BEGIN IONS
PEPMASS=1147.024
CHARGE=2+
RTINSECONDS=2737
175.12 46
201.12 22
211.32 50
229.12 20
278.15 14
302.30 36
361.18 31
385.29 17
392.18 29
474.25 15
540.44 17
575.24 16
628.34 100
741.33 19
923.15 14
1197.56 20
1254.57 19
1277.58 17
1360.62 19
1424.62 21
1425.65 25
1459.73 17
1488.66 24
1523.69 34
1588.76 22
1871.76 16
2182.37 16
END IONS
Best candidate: DLYSNIVM[+15.9949]SGGTTM[+15.9949]YPGIADR
P(correct): 90%
Modified residues: oxidation on M8 and oxidation on M14
Matched intensity: 47%
Cleavages seen: 8 of 20
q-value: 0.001
Order not shown by the fragments: D1-L2, S4-V7, M8-G10, G11-T12, T13-Y15, P16-I18, A19-D20
Annotation:
mz,ion
175.12,y1
201.12,a2
229.12,b2
361.18,y3
392.18,b3
575.24,b5-H2O
628.34,y6
1197.56,y11
1254.57,b12
1488.66,y14

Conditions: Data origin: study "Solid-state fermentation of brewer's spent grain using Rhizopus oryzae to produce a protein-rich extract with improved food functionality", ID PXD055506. Species listed for the study: Hordeum vulgare and Rhizopus arrhizus. Brewer's spent grain, a brewing side stream, was fermented in solid state with the edible fungus Rhizopus oryzae to make a protein-rich extract for food use. Proteomics characterised the protein composition of raw and fermented spent grain and of protein extracts made from fermented and non-fermented grain, including different fermentation times. Sample conditions: treatment: solid-state fermentation with Rhizopus oryzae; material: brewer's spent grain. Enzyme: trypsin. The measurements used Q Exactive HF as the mass spectrometer and HCD for fragmentation.